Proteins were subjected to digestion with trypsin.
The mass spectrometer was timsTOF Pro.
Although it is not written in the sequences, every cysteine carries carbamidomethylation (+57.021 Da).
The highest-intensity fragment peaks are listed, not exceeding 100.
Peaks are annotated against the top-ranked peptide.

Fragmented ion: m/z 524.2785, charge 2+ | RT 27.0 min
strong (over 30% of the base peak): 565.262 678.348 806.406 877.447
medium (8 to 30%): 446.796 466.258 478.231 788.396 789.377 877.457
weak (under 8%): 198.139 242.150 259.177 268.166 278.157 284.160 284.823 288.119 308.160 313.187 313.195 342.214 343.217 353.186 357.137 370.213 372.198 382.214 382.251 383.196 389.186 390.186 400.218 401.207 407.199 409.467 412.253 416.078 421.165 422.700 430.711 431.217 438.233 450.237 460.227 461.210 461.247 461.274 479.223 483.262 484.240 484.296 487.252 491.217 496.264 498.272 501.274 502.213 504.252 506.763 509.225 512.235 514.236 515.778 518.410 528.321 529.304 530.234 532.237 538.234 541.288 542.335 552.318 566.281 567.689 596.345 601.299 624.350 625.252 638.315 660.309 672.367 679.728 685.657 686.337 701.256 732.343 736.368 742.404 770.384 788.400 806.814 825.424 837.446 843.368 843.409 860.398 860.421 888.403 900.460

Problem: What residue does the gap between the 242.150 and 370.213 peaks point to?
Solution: The separation is 128.063, consistent with glutamine (Q) at residue mass 128.059.

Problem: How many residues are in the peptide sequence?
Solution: 10 amino acid residues.

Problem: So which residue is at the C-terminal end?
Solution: The residue is lysine (K).

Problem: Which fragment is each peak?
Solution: 278.16 y2, 407.20 y3, 478.23 y4, 565.26 y5, 678.35 y6, 806.41 y7, 877.45 y8, 242.15 b3, 370.21 b4, 389.19 y3-H2O, 460.23 y4-H2O, 461.21 y4-NH3, 788.40 y7-H2O, 789.38 y7-NH3, 860.42 y8-NH3, 430.71 y8-NH3(2+), 487.25 y9-NH3(2+), 353.19 b4-NH3, 466.26 b5-NH3, 552.32 b6-H2O, 342.21 a4, 288.12 internal SAE, 313.19 internal LAQ, 400.22 internal AQIS

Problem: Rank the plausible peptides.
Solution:
- GLAQISAEMK (99%)

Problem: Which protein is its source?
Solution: Acetyltransferase component of pyruvate dehydrogenase complex (CCNA_01803, A0A0H3C893), residues 316 to 325.

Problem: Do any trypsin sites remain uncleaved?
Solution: None present.

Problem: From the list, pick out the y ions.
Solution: y2, y3, y4, y5, y6, y7 and y8.